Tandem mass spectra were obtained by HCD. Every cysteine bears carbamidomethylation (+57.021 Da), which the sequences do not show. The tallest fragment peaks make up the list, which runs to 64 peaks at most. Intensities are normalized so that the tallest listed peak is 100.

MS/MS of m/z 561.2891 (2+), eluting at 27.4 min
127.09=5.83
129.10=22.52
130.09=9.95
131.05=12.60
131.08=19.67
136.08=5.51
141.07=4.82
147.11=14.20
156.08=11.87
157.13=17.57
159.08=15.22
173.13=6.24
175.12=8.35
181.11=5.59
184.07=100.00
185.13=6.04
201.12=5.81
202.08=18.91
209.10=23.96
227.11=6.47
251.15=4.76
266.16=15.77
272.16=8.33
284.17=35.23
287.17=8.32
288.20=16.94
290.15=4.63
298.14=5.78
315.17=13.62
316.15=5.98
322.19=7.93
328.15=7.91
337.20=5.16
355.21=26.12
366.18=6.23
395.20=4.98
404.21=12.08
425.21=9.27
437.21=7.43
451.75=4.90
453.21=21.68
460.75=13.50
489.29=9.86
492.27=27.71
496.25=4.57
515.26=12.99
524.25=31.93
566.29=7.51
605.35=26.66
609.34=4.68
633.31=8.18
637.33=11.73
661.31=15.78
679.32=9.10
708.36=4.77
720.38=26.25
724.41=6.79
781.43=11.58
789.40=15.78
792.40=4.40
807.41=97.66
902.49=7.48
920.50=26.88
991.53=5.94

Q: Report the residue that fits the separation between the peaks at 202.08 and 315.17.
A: The step is 113.09; leucine or isoleucine (L/I) has residue mass 113.08 and matches it.

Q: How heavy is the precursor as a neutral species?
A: 1120.564 Da, calculated as (m/z − 1.00728) × 2.

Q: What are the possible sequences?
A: {"(carb)-SALSDLHAHK": "99%"}

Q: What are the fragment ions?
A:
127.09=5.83 none
129.10=22.52 y(1)-H2O
130.09=9.95 y(1)-NH3
131.05=12.60 b(1)
131.08=19.67 none
136.08=5.51 none
141.07=4.82 none
147.11=14.20 y(1)
156.08=11.87 none
157.13=17.57 AL-CO internal
159.08=15.22 none
173.13=6.24 LS-CO internal
175.12=8.35 none
181.11=5.59 HA-CO internal
184.07=100.00 b(2)-H2O
185.13=6.04 AL internal
201.12=5.81 LS internal
202.08=18.91 b(2)
209.10=23.96 HA internal
227.11=6.47 none
251.15=4.76 LH internal
266.16=15.77 y(2)-H2O
272.16=8.33 ALS internal
284.17=35.23 y(2)
287.17=8.32 a(3)
288.20=16.94 none
290.15=4.63 none
298.14=5.78 LSD-H2O internal
315.17=13.62 b(3)
316.15=5.98 LSD internal
322.19=7.93 LHA internal
328.15=7.91 none
337.20=5.16 y(3)-H2O
355.21=26.12 y(3)
366.18=6.23 DLH internal
395.20=4.98 y(7)-H2O++
404.21=12.08 y(7)++
425.21=9.27 none
437.21=7.43 DLHA internal
451.75=4.90 y(8)-H2O++
453.21=21.68 SDLH internal
460.75=13.50 y(8)++
489.29=9.86 none
492.27=27.71 y(4)
496.25=4.57 none
515.26=12.99 none
524.25=31.93 none
566.29=7.51 none
605.35=26.66 y(5)
609.34=4.68 none
633.31=8.18 none
637.33=11.73 none
661.31=15.78 none
679.32=9.10 none
708.36=4.77 none
720.38=26.25 y(6)
724.41=6.79 none
781.43=11.58 none
789.40=15.78 y(7)-H2O
792.40=4.40 none
807.41=97.66 y(7)
902.49=7.48 y(8)-H2O
920.50=26.88 y(8)
991.53=5.94 y(9)

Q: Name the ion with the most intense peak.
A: Peak at m/z 184.07, assigned b(2)-H2O: the first 2 residues (SA), charge 1+ after loss of water.

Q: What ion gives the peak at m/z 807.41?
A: At m/z 807.41 the ion is y(7), which denotes the last 7 residues (SDLHAHK), charge 1+.

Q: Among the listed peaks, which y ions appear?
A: y1, y2, y3, y4, y5, y6, y7, y8 and y9.

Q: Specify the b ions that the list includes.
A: b1, b2 and b3.